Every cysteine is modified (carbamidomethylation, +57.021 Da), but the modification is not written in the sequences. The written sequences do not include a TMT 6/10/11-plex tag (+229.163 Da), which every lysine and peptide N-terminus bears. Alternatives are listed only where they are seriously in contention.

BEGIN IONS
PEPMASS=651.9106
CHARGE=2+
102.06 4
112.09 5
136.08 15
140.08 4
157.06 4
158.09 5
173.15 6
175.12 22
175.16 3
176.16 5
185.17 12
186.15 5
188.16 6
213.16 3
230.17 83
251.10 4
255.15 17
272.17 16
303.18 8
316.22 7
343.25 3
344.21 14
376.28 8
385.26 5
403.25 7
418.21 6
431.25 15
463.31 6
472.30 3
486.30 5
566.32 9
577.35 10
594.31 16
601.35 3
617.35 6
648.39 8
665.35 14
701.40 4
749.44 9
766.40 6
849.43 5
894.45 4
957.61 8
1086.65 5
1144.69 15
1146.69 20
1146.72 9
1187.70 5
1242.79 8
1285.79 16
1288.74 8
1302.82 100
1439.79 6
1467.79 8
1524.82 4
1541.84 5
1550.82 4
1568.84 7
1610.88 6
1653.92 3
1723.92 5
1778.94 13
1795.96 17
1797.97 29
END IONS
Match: LEEVAKR [80%] / anything else [20%]
Measured neutral mass: 1301.807 Da
Explained peaks:
- E immonium, 102.06
- R-17 immonium, 112.09
- y1-17, 158.09
- y1, 175.12
- tag ion, 230.17
- b1, 343.25
- b2, 472.30
- b3, 601.35
- precursor, 1302.82

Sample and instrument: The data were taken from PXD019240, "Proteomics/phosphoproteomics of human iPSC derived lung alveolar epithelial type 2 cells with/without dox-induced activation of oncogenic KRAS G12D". The sample was sourced from Homo sapiens. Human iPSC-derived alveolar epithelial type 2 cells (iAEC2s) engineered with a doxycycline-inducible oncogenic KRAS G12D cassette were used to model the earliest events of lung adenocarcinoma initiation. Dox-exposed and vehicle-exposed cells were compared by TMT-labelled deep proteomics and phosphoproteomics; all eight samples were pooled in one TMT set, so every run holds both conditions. Experimental condition: strain: iPSC line with NKX2-1 GFP and SFTPC tdTomato reporters; material: iPSC-derived alveolar epithelial type 2 cells; genotype: doxycycline-inducible KRAS G12D in AAVS1; extract: whole proteome; tmt mix: doxycycline vs vehicle. Proteins were subjected to digestion with trypsin. MS/MS acquired on Q Exactive HF-X. Peaks come from MaxQuant's processed lists, in which most multiply charged fragments are given as 1+.